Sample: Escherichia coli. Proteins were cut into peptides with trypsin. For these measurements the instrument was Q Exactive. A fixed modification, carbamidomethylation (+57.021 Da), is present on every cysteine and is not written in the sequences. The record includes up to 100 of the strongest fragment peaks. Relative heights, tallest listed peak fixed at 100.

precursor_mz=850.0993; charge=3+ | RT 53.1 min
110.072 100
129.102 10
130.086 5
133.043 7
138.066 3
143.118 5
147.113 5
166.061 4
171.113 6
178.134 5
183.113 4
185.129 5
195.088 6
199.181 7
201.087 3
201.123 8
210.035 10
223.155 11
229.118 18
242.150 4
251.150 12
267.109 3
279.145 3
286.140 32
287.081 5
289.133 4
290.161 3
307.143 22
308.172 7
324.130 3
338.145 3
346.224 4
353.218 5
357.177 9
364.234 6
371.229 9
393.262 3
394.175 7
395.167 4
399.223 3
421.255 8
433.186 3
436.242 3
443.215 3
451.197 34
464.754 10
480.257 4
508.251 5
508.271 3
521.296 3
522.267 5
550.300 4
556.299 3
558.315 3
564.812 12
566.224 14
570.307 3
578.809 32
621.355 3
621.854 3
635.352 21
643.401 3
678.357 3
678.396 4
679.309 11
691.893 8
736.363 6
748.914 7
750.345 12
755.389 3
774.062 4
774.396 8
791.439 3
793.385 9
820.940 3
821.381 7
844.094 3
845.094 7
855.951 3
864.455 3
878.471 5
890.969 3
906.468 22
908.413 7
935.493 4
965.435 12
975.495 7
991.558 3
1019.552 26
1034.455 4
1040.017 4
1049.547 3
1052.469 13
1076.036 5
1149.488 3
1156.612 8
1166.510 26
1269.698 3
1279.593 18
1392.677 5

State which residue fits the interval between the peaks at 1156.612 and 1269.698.
The difference is 113.086, which corresponds to leucine or isoleucine (L/I), residue mass 113.084.

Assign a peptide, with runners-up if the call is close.
1. LDGLAEHGIIHLINSGSAALDGSCK [near certain, 99%]

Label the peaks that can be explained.
Imm-H 110.072 | y1-H2O+ 129.102 | y1-NH3+ 130.086 | Imm-C(cam) 133.043 | internal-GL-CO 143.118 | y1+ 147.113 | internal-GL 171.113 | internal-LA 185.129 | internal-HG 195.088 | internal-AE 201.087 | a2+ 201.123 | internal-IH-CO 223.155 | b2+ 229.118 | internal-GLA 242.150 | internal-IH 251.150 | internal-EH 267.109 | b3+ 286.140 | y2-H2O+ 289.133 | y2+ 307.143 | internal-HGI 308.172 | internal-EHG 324.130 | internal-AEH 338.145 | internal-DGLA 357.177 | internal-IIH 364.234 | a4+ 371.229 | y3+ 394.175 | internal-AEHG 395.167 | b4+ 399.223 | internal-HGII 421.255 | y4-H2O+ 433.186 | y4+ 451.197 | y5+ 566.224 | b11++ 578.809 | b12++ 635.352 | y6+ 679.309 | b13++ 691.893 | b7+ 736.363 | b14++ 748.914 | y7+ 750.345 | y23+++ 774.062 | y23+++ M+1 774.396 | b8+ 793.385 | b16++ 820.940 | y8+ 821.381 | precursor-H2O+++ 844.094 | b17-NH3++ 855.951 | b17++ 864.455 | a9+ 878.471 | b18-H2O++ 890.969 | b9+ 906.468 | y9+ 908.413 | b19++ 935.493 | y10+ 965.435 | y19++ 975.495 | a10+ 991.558 | b10+ 1019.552 | y11-H2O+ 1034.455 | y20++ 1040.017 | b21++ 1049.547 | y11+ 1052.469 | y12-NH3+ 1149.488 | b11+ 1156.612 | y12+ 1166.510 | b12+ 1269.698 | y13+ 1279.593 | y14+ 1392.677